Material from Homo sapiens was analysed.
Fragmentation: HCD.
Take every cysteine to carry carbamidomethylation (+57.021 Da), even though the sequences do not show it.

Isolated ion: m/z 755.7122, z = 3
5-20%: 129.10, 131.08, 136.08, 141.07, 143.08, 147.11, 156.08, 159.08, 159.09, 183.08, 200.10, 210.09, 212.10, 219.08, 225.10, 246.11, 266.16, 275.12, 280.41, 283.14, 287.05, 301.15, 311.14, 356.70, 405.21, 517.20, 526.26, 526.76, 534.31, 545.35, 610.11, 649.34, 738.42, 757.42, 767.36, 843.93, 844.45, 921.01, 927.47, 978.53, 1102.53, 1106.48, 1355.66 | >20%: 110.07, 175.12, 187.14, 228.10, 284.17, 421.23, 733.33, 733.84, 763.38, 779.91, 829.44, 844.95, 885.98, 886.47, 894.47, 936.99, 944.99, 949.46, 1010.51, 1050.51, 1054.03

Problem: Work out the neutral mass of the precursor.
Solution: Using (m/z − 1.00728) × 3, the mass is 2264.115 Da.

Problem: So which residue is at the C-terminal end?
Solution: Lysine, symbol K.

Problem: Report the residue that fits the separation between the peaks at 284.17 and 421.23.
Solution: The two peaks differ by 137.06; this matches histidine (H), residue mass 137.06.

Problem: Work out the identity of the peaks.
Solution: immonium H = 110.07, y1-H2O+ = 129.10, a2+ = 131.08, b2-H2O+ = 141.07, y1+ = 147.11, b2+ = 159.08, immonium W = 159.09, int(PN) = 212.10, int(SM) = 219.08, b3-H2O+ = 228.10, b3+ = 246.11, y2-H2O+ = 266.16, int(HH) = 275.12, y2+ = 284.17, y3+ = 421.23, int(TWND) = 517.20, y4+ = 534.31, y5+ = 649.34, y6+ = 763.38, y15++ = 894.47, y16++ = 944.99, y7+ = 949.46, y17++ = 1010.51, y8+ = 1050.51, y18++ = 1054.03, b11+ = 1102.53

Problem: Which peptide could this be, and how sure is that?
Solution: GTSMTTGRPNVITWNDIHHK
Match probability: 99%
Next best: nothing close

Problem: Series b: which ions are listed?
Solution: b2, b3 and b11.

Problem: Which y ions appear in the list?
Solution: y1, y2, y3, y4, y5, y6, y7, y8, y15, y16, y17 and y18.

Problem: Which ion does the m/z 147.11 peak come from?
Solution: The peak at m/z 147.11 belongs to y1+, i.e. the last residue (K), charge 1+.